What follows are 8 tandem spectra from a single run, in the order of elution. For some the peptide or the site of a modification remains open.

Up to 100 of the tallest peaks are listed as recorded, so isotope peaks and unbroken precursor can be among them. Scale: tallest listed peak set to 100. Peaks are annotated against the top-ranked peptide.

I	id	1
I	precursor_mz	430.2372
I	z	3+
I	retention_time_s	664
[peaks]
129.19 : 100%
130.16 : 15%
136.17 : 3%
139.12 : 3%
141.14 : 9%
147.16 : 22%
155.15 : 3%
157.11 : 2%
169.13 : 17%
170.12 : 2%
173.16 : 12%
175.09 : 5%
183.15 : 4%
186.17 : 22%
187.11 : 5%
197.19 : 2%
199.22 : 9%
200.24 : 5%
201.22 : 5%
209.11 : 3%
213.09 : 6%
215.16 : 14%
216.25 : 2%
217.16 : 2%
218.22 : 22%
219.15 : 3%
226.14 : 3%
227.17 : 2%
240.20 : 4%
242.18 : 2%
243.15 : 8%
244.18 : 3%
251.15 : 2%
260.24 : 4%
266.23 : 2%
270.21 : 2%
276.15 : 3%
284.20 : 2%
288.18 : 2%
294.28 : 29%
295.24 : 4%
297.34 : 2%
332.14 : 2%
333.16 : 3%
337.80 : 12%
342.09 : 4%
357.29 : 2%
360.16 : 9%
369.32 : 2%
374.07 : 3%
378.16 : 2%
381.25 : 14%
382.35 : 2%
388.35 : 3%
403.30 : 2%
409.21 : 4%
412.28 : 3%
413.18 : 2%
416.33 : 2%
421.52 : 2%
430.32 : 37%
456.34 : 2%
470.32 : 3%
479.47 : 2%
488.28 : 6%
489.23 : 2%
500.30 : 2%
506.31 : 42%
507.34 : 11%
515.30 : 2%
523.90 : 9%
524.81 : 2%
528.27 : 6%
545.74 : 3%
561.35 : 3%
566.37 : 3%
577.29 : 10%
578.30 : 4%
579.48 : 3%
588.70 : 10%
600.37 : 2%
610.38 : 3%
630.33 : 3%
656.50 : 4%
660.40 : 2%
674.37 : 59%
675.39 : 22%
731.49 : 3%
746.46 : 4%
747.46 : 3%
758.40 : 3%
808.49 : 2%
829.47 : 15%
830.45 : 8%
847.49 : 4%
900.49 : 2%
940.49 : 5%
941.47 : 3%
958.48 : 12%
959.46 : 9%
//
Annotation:
m/z 147.16: y1
m/z 388.35: y3
m/z 588.70: y5
m/z 523.90: y9 2+
m/z 129.19: y1-H2O
m/z 506.31: b9-H2O 2+
m/z 215.16: a2
Top hit: [+27.9949]-LTSEEIEAKLK
Confidence: 70%
Close rivals: LTSEEIEAK[+27.9949]LK [10%]
Same sequence; the site is what is uncertain.

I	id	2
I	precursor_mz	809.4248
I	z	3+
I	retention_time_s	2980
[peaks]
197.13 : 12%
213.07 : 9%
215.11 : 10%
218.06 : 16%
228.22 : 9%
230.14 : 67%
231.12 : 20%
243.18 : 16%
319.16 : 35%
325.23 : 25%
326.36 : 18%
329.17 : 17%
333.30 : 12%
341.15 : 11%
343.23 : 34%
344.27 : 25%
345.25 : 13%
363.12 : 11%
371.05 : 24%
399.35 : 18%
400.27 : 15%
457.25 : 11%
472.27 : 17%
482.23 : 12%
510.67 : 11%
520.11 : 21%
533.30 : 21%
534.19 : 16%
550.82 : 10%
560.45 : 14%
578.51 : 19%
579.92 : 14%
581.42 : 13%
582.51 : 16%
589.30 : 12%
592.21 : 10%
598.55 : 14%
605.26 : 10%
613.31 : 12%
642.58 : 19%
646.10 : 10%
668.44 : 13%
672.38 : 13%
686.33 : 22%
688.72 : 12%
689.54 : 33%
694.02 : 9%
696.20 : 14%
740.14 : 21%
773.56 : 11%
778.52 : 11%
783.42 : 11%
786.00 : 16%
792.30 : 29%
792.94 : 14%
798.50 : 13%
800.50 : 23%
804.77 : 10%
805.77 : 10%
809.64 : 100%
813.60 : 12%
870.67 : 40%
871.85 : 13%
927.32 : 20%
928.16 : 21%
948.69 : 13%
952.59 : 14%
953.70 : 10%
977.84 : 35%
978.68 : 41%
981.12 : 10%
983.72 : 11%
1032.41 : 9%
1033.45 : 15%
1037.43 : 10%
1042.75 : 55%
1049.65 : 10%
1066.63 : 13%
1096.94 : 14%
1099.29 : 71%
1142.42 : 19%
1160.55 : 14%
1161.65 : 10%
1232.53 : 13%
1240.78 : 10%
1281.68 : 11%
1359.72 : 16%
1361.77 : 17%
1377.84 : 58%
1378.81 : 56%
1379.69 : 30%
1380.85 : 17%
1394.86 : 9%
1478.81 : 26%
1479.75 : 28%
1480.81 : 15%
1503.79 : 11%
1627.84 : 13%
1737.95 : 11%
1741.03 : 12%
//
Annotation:
m/z 218.06: y2
m/z 319.16: y3
m/z 581.42: y5
m/z 696.20: y6
m/z 1066.63: y9
m/z 1377.84: y12
m/z 689.54: y12 2+
m/z 1478.81: y13
m/z 740.14: y13 2+
m/z 813.60: y14 2+
m/z 870.67: y15 2+
m/z 927.32: y16 2+
m/z 977.84: y17 2+
m/z 1042.75: y18 2+
m/z 1099.29: y19 2+
m/z 230.14: b2
m/z 343.23: b3
m/z 472.27: b4
m/z 686.33: b6
m/z 1359.72: y12-H2O
m/z 213.07: b2-NH3
m/z 325.23: b3-H2O
m/z 668.44: b6-H2O
m/z 783.42: b7-H2O
m/z 1378.81: y12 M+1
m/z 1479.75: y13 M+1
Top hit: TKIETLN[+0.9840]FTPVDDRVDYVTAK
Confidence: 70%
Close rivals: TKIETLNFTPVDDRVDYVTAK with an M+1 precursor [10%]

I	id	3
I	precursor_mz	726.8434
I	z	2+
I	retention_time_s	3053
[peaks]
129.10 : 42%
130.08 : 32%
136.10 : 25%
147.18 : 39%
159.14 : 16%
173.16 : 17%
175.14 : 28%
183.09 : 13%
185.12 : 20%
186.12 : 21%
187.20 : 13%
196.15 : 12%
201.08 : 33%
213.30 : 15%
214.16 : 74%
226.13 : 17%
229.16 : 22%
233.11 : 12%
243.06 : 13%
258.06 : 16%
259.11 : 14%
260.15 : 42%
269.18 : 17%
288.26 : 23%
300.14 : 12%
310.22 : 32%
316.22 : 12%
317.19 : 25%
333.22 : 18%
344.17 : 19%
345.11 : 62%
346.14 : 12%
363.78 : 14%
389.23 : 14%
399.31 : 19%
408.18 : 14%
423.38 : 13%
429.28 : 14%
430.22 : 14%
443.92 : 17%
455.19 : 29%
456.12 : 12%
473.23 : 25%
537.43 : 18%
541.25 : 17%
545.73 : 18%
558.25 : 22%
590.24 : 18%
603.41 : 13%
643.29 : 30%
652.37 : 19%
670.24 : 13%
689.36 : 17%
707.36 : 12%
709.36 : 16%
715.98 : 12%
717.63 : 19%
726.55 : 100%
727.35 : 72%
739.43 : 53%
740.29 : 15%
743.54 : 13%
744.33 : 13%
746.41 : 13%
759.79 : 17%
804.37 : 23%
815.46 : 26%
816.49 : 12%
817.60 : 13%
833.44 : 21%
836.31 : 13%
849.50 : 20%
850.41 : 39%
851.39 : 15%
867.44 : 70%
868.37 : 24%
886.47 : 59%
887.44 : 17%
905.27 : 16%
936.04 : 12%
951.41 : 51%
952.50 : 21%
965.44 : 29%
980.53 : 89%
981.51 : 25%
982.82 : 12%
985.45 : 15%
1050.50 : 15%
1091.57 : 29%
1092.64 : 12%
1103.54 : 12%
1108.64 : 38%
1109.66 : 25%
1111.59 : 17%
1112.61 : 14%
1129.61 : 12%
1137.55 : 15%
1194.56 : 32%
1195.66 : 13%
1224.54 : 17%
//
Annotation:
m/z 147.18: y1
m/z 310.22: y2
m/z 423.38: y3
m/z 537.43: y4
m/z 652.37: y5
m/z 739.43: y6
m/z 867.44: y7
m/z 980.53: y8
m/z 1108.64: y9
m/z 214.16: b2
m/z 345.11: b3
m/z 473.23: b4
m/z 129.10: y1-H2O
m/z 849.50: y7-H2O
m/z 196.15: b2-H2O
m/z 455.19: b4-H2O
m/z 186.12: a2
m/z 317.19: a3
m/z 558.25: a5
m/z 136.10: imm(Y)
m/z 740.29: y6 M+1
m/z 868.37: y7 M+1
m/z 981.51: y8 M+1
m/z 1109.66: y9 M+1
Top hit: [+27.9949]-NAMQIQSDNLYK
Confidence: 80%
Close rivals: none found

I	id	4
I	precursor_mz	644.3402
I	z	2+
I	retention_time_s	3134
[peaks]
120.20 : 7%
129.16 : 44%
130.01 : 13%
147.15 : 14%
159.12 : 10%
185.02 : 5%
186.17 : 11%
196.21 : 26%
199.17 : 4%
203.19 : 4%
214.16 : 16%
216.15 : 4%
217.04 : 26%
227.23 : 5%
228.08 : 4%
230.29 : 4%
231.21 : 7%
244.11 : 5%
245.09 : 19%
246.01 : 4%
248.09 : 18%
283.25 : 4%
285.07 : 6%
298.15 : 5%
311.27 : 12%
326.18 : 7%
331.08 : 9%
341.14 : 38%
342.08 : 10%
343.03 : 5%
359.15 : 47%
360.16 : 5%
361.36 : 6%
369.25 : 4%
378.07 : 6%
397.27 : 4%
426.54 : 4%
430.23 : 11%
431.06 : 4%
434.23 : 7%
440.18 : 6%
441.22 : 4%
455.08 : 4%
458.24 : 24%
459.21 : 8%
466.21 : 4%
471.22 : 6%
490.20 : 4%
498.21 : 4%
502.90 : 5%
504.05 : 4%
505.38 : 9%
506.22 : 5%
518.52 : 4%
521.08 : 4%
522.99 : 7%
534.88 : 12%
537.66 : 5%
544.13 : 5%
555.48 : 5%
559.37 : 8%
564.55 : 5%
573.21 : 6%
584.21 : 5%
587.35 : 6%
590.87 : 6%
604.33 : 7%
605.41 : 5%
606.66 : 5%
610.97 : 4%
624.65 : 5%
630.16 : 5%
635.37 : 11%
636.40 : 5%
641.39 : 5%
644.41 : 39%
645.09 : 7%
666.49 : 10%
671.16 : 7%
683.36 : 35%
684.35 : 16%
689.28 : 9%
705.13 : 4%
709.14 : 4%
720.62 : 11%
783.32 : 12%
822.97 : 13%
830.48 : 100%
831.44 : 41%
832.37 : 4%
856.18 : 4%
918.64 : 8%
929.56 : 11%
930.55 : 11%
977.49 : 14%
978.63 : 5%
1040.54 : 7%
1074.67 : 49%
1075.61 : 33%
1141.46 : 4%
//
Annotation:
m/z 147.15: y1
m/z 248.09: y2
m/z 434.23: y3
m/z 505.38: y4
m/z 604.33: y5
m/z 830.48: y7
m/z 977.49: y8
m/z 1074.67: y9
m/z 214.16: b2
m/z 311.27: b3
m/z 458.24: b4
m/z 783.32: b7
m/z 1040.54: b9
m/z 129.16: y1-H2O
m/z 231.21: y2-NH3
m/z 587.35: y5-NH3
m/z 196.21: b2-H2O
m/z 440.18: b4-H2O
m/z 186.17: a2
m/z 283.25: a3
m/z 430.23: a4
m/z 635.37: parent-H2O 2+
m/z 120.20: imm(F)
m/z 159.12: imm(W)
m/z 459.21: b4 M+1
m/z 831.44: y7 M+1
m/z 978.63: y8 M+1
m/z 1075.61: y9 M+1
Top hit: [+27.9949]-GKPFPEVAWTK
Confidence: 85%
Close rivals: none found
Precursor mass error: -0.1 ppm
Intensity explained: 47%
Bond coverage: 8 of 10
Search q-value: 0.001
Taxon: Homo sapiens

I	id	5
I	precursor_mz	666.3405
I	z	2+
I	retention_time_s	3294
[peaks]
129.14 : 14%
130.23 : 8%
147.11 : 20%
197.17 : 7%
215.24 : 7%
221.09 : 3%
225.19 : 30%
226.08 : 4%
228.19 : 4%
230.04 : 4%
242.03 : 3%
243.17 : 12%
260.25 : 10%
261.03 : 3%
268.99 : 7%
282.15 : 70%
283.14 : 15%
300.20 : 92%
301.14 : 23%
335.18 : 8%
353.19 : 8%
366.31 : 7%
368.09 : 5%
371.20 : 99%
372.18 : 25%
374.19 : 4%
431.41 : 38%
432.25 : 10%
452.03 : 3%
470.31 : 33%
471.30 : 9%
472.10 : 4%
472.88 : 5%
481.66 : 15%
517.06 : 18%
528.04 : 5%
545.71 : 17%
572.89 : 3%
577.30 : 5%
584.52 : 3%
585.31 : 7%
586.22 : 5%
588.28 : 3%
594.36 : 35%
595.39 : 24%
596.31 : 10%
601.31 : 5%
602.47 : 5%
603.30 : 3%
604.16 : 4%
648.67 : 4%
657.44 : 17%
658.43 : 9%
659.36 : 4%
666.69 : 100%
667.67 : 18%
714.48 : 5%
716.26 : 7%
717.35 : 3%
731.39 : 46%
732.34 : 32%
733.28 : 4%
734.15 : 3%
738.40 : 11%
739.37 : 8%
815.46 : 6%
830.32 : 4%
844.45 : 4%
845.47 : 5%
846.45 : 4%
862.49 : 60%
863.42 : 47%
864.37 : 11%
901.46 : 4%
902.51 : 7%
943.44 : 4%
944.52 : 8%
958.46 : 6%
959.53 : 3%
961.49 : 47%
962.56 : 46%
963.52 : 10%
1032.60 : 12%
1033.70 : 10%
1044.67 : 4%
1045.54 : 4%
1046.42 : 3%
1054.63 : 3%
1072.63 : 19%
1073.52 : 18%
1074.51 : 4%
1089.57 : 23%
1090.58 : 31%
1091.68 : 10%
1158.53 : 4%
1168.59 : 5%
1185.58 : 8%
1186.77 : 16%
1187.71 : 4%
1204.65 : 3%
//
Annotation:
m/z 147.11: y1
m/z 260.25: y2
m/z 374.19: y3
m/z 431.41: y4
m/z 594.36: y5
m/z 731.39: y6
m/z 366.31: y6 2+
m/z 862.49: y7
m/z 961.49: y8
m/z 1032.60: y9
m/z 517.06: y9 2+
m/z 1089.57: y10
m/z 243.17: b2
m/z 300.20: b3
m/z 371.20: b4
m/z 470.31: b5
m/z 601.31: b6
m/z 738.40: b7
m/z 901.46: b8
m/z 958.46: b9
m/z 1185.58: b11
m/z 129.14: y1-H2O
m/z 577.30: y5-NH3
m/z 714.48: y6-NH3
m/z 844.45: y7-H2O
m/z 845.47: y7-NH3
m/z 944.52: y8-NH3
m/z 225.19: b2-H2O
m/z 282.15: b3-H2O
m/z 353.19: b4-H2O
m/z 1168.59: b11-NH3
m/z 215.24: a2
m/z 1072.63: b10 or y10-NH3
m/z 657.44: parent-H2O 2+
m/z 372.18: b4 M+1
m/z 432.25: y4 M+1
m/z 471.30: b5 M+1
m/z 959.53: b9 M+1
m/z 1033.70: y9 M+1
Top hit: [+27.9949]-LTGAVMHYGNLK
Confidence: 90%
Close rivals: none found
Precursor mass error: -2.9 ppm
Intensity explained: 57%
Bond coverage: 10 of 11
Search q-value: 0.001
Taxon: Homo sapiens

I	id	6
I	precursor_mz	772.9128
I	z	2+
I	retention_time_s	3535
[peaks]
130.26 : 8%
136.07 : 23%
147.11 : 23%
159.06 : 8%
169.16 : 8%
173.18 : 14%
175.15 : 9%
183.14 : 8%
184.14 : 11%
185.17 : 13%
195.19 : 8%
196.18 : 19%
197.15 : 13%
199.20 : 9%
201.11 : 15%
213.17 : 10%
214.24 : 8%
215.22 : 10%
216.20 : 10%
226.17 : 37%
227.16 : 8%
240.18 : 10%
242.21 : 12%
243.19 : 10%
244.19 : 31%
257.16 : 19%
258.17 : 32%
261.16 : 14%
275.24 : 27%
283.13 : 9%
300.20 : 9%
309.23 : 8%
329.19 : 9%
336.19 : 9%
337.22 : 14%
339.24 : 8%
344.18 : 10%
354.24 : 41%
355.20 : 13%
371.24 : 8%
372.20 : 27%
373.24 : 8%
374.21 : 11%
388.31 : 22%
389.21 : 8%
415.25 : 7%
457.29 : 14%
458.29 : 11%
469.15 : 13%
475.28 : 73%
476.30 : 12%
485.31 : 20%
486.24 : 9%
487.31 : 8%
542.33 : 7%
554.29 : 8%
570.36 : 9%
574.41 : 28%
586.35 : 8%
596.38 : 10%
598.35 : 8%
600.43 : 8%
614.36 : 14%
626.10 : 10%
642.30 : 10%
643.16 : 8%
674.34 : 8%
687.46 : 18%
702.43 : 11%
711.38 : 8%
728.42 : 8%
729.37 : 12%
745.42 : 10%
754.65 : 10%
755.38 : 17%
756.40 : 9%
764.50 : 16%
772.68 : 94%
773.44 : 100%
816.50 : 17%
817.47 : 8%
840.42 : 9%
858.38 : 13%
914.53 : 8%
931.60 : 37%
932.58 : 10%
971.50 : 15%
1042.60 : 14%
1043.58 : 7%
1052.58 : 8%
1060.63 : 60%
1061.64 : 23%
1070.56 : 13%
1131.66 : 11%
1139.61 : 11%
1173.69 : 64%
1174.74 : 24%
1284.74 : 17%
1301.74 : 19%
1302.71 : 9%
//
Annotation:
m/z 147.11: y1
m/z 275.24: y2
m/z 388.31: y3
m/z 475.28: y4
m/z 574.41: y5
m/z 687.46: y6
m/z 816.50: y7
m/z 931.60: y8
m/z 1060.63: y9
m/z 1173.69: y10
m/z 1301.74: y11
m/z 244.19: b2
m/z 372.20: b3
m/z 485.31: b4
m/z 614.36: b5
m/z 729.37: b6
m/z 858.38: b7
m/z 971.50: b8
m/z 1070.56: b9
m/z 257.16: y2-H2O
m/z 258.17: y2-NH3
m/z 371.24: y3-NH3
m/z 914.53: y8-NH3
m/z 1284.74: y11-NH3
m/z 226.17: b2-H2O
m/z 354.24: b3-H2O
m/z 596.38: b5-H2O
m/z 711.38: b6-H2O
m/z 840.42: b7-H2O
m/z 1052.58: b9-H2O
m/z 1139.61: b10-H2O
m/z 586.35: a5
m/z 344.18: a3 or y6 2+
m/z 457.29: a4 or y4-H2O
m/z 1042.60: y9-H2O or a9
m/z 373.24: b3 M+1
m/z 389.21: y3 M+1
m/z 476.30: y4 M+1
m/z 817.47: y7 M+1
m/z 932.58: y8 M+1
m/z 1061.64: y9 M+1
m/z 1174.74: y10 M+1
m/z 1302.71: y11 M+1
Top hit: [+27.9949]-SKQLEDELVSLQK
Confidence: 85%
Close rivals: none found
Precursor mass error: +1.1 ppm
Intensity explained: 54%
Bond coverage: 11 of 12
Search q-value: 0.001
Taxon: Homo sapiens

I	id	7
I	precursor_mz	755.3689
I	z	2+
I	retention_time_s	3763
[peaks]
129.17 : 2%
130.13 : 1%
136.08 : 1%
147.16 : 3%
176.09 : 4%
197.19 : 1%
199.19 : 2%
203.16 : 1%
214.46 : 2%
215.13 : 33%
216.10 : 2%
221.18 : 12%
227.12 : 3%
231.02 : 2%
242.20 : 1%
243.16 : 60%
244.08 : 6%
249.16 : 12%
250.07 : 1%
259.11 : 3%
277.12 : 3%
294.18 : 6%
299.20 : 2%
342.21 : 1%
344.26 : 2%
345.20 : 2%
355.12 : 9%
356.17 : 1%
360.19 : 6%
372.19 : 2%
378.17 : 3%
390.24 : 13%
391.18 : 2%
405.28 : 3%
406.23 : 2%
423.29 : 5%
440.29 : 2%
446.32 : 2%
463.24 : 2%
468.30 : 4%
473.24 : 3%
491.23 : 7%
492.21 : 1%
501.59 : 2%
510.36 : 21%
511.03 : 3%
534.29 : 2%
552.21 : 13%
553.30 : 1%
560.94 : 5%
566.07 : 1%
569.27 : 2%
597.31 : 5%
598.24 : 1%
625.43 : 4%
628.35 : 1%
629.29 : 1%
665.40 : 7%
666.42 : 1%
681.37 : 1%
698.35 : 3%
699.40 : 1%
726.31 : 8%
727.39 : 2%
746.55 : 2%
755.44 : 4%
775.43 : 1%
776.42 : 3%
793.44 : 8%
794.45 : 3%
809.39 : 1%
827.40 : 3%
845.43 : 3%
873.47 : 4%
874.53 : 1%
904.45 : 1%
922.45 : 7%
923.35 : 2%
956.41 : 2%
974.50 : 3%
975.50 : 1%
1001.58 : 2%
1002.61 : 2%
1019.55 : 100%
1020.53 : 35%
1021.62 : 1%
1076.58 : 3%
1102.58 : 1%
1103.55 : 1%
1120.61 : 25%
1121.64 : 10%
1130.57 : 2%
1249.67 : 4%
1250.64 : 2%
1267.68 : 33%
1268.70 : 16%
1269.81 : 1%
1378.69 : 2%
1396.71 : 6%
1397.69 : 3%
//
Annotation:
m/z 147.16: y1
m/z 294.18: y2
m/z 423.29: y3
m/z 1120.61: y9
m/z 560.94: y9 2+
m/z 1267.68: y10
m/z 1396.71: y11
m/z 243.16: b2
m/z 390.24: b3
m/z 277.12: y2-NH3
m/z 405.28: y3-H2O
m/z 776.42: y6-H2O
m/z 1249.67: y10-H2O
m/z 1378.69: y11-H2O
m/z 569.27: b5-H2O
m/z 698.35: b6-H2O
m/z 827.40: b7-NH3
m/z 215.13: a2
m/z 552.21: y9-H2O 2+ or y9-NH3 2+
m/z 391.18: b3 M+1
m/z 1121.64: y9 M+1
m/z 1268.70: y10 M+1
m/z 1397.69: y11 M+1
Top hit: IEFS[-18.0106]KEQQDEFK
Confidence: 55%
Close rivals: none found

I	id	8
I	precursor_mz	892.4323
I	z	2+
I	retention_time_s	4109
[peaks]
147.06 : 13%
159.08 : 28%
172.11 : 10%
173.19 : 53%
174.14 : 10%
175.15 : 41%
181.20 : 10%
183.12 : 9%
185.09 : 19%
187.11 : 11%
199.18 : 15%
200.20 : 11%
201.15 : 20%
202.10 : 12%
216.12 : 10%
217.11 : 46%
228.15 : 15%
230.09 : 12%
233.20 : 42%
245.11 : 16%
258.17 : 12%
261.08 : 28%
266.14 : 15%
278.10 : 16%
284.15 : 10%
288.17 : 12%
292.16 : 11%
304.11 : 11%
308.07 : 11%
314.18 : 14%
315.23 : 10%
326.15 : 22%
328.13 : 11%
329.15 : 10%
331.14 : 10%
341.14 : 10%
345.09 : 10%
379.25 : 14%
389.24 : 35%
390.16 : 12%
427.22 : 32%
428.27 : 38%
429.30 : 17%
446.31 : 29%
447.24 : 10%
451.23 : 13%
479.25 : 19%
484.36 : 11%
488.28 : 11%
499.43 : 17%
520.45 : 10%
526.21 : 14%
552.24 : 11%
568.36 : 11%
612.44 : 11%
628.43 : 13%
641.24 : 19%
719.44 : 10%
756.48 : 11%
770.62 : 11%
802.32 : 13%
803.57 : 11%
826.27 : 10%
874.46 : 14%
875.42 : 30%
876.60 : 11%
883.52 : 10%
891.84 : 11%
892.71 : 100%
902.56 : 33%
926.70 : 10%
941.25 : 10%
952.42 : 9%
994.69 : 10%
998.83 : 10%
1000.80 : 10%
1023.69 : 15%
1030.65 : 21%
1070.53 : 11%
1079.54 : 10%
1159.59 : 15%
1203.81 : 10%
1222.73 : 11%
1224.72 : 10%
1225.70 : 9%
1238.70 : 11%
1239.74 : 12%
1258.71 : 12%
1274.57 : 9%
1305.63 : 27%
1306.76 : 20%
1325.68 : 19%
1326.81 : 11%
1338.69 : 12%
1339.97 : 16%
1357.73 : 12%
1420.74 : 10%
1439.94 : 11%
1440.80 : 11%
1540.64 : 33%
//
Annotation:
m/z 175.15: y1
m/z 326.15: y2
m/z 427.22: y3
m/z 526.21: y4
m/z 641.24: y5
m/z 1305.63: y11
m/z 479.25: b4
m/z 802.32: b7
m/z 1030.65: b9
m/z 1258.71: b11
m/z 1357.73: b12
m/z 308.07: y2-H2O
m/z 1440.80: b13-H2O
m/z 201.15: a2
m/z 314.18: a3
m/z 451.23: a4 or b8 2+
m/z 1306.76: y11 M+1
Top hit: DILHPPEVELDVTC[+47.9847]R
Confidence: 85%
Close rivals: none found
Precursor mass error: +2.4 ppm
Intensity explained: 20%
Bond coverage: 8 of 14
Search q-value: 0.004
Taxon: Homo sapiens

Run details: Sample organism: Homo sapiens. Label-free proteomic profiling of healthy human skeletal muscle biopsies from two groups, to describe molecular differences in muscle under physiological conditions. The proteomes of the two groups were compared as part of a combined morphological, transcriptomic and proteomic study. Cryosections lysed in SDS buffer with sonication, reduced (TCEP), alkylated (IAA), S-Trap trypsin digestion; nano-LC C18 120 min gradient, DIA acquisition on Orbitrap with iRT standards; MaxQuant library-based LFQ. The protease used was trypsin. Tandem mass spectra were obtained on Orbitrap Fusion Lumos by means of HCD fragmentation. Fragments were measured at unit resolution, so match them within 0.5 m/z.